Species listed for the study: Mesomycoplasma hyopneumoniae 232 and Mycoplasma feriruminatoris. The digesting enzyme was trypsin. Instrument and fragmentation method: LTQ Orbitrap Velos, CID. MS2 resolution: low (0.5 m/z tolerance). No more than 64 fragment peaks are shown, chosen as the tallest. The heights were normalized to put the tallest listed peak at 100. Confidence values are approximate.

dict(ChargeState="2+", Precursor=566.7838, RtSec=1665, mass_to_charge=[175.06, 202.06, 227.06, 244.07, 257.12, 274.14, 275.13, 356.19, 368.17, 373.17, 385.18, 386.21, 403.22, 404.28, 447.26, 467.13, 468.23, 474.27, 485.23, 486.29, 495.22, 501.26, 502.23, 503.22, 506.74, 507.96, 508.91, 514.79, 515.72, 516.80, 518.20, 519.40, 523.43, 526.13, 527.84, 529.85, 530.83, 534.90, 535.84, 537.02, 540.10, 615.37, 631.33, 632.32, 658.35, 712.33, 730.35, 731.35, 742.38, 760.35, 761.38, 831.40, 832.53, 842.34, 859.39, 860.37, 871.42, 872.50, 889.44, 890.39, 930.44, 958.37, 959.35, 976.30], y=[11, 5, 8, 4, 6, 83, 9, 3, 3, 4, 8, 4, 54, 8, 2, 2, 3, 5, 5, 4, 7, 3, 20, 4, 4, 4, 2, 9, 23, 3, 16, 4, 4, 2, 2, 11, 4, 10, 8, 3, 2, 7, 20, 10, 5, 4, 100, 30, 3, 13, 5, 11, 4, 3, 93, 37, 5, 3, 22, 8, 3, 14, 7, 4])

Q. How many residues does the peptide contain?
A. 9 residues.

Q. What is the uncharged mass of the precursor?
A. The value is 1131.553 Da, the product of (m/z − 1.00728) and 2.

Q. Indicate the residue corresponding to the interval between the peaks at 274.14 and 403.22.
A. They sit 129.08 apart, and that matches glutamate (E) (residue mass 129.04).

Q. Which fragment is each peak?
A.
- 175.06: y1 +R
- 274.14: y2 +V
- 403.22: y3 +E
- 518.20: y4 +D
- 631.33: y5 +I
- 760.35: y6 +E
- 889.44: y7 +E
- 244.07: b2 +SR
- 373.17: b3 +E
- 502.23: b4 +E
- 615.37: b5 +I
- 730.35: b6 +D
- 859.39: b7 +E
- 958.37: b8 +V
- 257.12: y2-NH3
- 385.18: y3-H2O
- 501.26: y4-NH3
- 742.38: y6-H2O
- 871.42: y7-H2O
- 227.06: b2-NH3
- 356.19: b3-NH3
- 485.23: b4-NH3
- 712.33: b6-H2O
- 842.34: b7-NH3
- 831.40: a7
- 930.44: a8
- 404.28: y3 13C
- 503.22: b4 13C
- 519.40: y4 13C
- 632.32: y5 13C
- 731.35: b6 13C
- 761.38: y6 13C
- 860.37: b7 13C
- 872.50: y7-H2O 13C
- 890.39: y7 13C
- 959.35: b8 13C

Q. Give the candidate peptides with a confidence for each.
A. {"SREEIDEVR": 0.99}

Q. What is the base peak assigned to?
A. The identity of the m/z 730.35 peak is b6: the first 6 residues (SREEID), charge 1+.

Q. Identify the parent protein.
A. Elongation factor G (fusA, Q601W8, Mesomycoplasma hyopneumoniae), residues 359 to 367.

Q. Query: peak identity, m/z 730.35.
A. m/z 730.35 is identified as b6, representing the first 6 residues (SREEID), charge 1+.

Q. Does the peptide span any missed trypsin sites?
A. 1, after R2.